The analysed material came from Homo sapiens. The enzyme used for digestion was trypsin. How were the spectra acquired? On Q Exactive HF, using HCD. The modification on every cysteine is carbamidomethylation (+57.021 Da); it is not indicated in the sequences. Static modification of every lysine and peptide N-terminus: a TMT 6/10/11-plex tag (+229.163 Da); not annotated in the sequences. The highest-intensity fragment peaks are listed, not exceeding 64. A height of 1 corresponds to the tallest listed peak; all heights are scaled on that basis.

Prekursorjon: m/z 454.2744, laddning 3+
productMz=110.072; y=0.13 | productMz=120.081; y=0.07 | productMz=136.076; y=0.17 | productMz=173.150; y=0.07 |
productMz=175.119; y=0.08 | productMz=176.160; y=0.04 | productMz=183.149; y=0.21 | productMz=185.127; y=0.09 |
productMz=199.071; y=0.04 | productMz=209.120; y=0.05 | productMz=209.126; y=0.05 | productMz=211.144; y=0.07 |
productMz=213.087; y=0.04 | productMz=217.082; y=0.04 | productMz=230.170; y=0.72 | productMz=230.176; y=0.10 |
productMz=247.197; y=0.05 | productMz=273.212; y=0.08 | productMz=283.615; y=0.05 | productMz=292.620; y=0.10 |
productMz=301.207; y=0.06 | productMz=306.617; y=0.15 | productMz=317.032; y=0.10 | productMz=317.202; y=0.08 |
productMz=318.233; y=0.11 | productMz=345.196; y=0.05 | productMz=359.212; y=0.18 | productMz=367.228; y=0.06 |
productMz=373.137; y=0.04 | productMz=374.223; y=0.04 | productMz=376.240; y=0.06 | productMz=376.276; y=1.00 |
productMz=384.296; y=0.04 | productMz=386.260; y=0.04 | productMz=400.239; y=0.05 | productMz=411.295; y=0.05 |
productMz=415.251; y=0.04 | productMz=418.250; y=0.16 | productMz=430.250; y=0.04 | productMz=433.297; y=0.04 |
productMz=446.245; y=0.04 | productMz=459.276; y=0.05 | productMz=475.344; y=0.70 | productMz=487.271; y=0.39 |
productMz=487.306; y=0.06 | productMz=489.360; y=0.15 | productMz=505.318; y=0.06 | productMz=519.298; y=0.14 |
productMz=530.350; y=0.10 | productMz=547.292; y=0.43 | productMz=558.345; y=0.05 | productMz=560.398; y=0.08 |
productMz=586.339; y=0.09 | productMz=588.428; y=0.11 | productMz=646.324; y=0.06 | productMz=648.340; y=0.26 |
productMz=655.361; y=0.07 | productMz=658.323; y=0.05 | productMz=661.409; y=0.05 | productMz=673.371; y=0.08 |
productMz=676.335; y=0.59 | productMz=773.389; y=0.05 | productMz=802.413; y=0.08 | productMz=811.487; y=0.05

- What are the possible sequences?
  STEEPIVK - very high, 99%

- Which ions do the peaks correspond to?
    230.170 cleaved tag
  317.202 b1
  376.276 y1
  400.239 b2-H2O
  418.250 b2
  475.344 y2
  519.298 a3
  547.292 b3
  588.428 y3
  648.340 a4
  658.323 b4-H2O
  676.335 b4
  773.389 b5